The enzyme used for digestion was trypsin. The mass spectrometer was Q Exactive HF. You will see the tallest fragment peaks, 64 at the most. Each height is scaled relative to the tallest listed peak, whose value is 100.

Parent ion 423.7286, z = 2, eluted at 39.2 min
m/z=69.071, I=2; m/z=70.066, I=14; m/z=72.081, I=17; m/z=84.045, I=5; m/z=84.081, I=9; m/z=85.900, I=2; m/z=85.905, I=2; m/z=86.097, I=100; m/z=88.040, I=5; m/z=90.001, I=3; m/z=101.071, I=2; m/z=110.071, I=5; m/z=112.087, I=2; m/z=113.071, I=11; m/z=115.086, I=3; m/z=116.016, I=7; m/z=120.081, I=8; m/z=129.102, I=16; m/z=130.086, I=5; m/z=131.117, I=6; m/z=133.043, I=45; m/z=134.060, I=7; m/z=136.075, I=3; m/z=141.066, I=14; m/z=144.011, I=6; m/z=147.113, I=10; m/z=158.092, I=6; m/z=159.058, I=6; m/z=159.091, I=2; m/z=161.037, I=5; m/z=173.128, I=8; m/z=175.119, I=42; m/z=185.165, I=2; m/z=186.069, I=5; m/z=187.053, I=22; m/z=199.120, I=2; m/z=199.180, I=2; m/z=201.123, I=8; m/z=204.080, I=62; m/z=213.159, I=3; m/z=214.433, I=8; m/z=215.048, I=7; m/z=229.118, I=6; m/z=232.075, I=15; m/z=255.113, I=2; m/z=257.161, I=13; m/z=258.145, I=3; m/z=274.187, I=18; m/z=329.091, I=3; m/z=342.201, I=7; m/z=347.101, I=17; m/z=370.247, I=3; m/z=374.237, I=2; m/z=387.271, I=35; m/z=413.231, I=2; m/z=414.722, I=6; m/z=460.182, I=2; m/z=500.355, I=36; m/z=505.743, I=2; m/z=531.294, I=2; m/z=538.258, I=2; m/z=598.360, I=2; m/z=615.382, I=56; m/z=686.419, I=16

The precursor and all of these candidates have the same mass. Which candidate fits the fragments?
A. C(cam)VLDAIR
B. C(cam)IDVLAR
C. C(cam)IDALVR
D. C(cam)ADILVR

(D)
Matches among the b and y ions: 2 for A, 2 for B, 5 for C and 9 for D.

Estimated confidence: firm, 99%
Identified fragments: 175.119 is y1, 274.187 is y2, 387.271 is y3, 500.355 is y4, 615.382 is y5, 686.419 is y6, 232.075 is b2, 347.101 is b3, 460.182 is b4, 158.092 is y1-NH3, 257.161 is y2-NH3, 370.247 is y3-NH3, 598.360 is y5-NH3, 329.091 is b3-H2O, 133.043 is a1, 204.080 is a2, 414.722 is precursor-H2O^2, 185.165 is int. LV-CO, 201.123 is int. DI-CO, 213.159 is int. LV, 229.118 is int. DI, 342.201 is int. DIL, 72.081 is immonium V, 86.097 is immonium L/I, 88.040 is immonium D, 112.087 is immonium R-NH3